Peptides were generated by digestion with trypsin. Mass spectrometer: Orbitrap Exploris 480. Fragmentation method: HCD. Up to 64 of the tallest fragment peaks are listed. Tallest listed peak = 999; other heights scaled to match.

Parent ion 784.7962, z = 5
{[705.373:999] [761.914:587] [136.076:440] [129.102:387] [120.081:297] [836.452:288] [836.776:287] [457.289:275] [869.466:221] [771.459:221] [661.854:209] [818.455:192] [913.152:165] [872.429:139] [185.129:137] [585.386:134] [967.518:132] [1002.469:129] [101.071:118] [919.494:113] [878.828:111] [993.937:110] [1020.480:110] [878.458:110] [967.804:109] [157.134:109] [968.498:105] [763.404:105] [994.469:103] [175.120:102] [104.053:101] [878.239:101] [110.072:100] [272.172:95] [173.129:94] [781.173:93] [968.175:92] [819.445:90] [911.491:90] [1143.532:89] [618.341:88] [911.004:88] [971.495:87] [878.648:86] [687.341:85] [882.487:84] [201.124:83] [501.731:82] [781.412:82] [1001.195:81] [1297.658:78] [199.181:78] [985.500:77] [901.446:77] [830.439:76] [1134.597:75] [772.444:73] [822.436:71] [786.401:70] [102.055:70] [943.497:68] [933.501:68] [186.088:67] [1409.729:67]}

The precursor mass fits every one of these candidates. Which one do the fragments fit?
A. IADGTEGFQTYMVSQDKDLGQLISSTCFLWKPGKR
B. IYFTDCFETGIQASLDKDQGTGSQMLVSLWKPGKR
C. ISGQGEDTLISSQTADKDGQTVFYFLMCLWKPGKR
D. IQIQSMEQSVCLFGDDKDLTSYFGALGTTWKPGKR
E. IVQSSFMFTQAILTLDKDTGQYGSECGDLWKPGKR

A.

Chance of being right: 0.99
Peaks accounted for: 705.373 (y12²⁺), 761.914 (y13²⁺), 136.076 (imm. Y), 120.081 (imm. F), 836.452 (y22³⁺), 457.289 (y4), 869.466 (y23³⁺), 771.459 (y6), 661.854 (y11²⁺), 818.455 (y14²⁺), 913.152 (y24³⁺), 185.129 (b2), 585.386 (y5), 1002.469 (b10-H2O), 101.071 (imm. Q), 993.937 (b18²⁺), 1020.480 (b10), 157.134 (a2), 175.120 (y1), 104.053 (imm. M), 173.129 (int. IS-CO), 618.341 (y10²⁺), 911.004 (y16²⁺), 882.487 (y15²⁺), 201.124 (int. IS), 1001.195 (y26³⁺), 102.055 (imm. E), 186.088 (int. GQ), 1409.729 (y12)